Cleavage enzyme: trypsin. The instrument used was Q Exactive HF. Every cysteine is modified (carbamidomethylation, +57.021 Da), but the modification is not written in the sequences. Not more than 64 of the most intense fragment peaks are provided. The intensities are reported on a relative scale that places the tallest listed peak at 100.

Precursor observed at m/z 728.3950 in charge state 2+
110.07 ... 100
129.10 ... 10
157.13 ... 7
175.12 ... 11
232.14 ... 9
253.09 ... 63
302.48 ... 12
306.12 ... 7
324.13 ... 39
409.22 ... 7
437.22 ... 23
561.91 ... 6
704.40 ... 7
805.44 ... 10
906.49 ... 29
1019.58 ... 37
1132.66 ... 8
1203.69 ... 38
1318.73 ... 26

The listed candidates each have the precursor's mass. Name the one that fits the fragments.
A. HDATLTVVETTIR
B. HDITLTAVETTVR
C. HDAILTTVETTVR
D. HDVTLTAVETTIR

C, i.e. HDAILTTVETTVR. For the b and y ions, the match counts are 6 for A, 5 for B, 11 for C and 4 for D.

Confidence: 99%
Fragment matches: 110.07 -> Imm-H; 253.09 -> b2; 324.13 -> b3; 1203.69 -> y11; 1019.58 -> y9; 906.49 -> y8; 1318.73 -> y12; 437.22 -> b4; 175.12 -> y1; 805.44 -> y7; 1132.66 -> y10; 409.22 -> a4; 306.12 -> b3-H2O; 704.40 -> y6